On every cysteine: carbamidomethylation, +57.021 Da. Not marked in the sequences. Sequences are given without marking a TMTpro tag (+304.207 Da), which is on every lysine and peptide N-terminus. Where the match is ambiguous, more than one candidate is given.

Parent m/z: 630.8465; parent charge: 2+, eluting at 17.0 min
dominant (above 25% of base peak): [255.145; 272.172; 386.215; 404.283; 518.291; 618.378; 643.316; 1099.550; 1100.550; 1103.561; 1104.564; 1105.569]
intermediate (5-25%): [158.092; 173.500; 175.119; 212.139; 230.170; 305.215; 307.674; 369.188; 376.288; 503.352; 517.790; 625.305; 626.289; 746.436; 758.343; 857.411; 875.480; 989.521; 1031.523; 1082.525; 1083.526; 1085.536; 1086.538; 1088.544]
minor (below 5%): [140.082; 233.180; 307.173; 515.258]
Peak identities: 175.119 (y1 +R), 272.172 (y2 +P), 386.215 (y3 +N), 515.258 (y4 +E), 643.316 (y5 +Q), 758.343 (y6 +D), 857.411 (y7 +V), 404.283 (b1 +V), 503.352 (b2 +V), 618.378 (b3 +D), 746.436 (b4 +Q), 875.480 (b5 +E), 989.521 (b6 +N), 158.092 (y1-NH3), 255.145 (y2-NH3), 369.188 (y3-NH3), 625.305 (y5-H2O), 626.289 (y5-NH3), 376.288 (a1), 305.215 (whole tag)
Suggested sequence: VVDQENPR
Assignment confidence: secure
Not ruled out: none
Modifications: only the fixed ones
Elemental formula: C47[13C]7H90N14[15N]2O18
Theoretical neutral mass: 1259.6795 Da
Error: -0.8 ppm
Share of listed intensity explained: 52%
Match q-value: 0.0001
Protein match: Vacuolar protein sorting 13 homolog A (Vps13a, A0A8I5ZVN0)
Taxon: Rattus norvegicus
Observed mass: 1259.678 Da
Order not shown by the fragments: none

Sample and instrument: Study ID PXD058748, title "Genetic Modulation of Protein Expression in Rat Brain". Sample organism: Rattus norvegicus. Recorded for this sample: material: whole brain. Peptides were generated by digestion with trypsin. The fragmentation method was HCD, and the measurements were made on Orbitrap Fusion.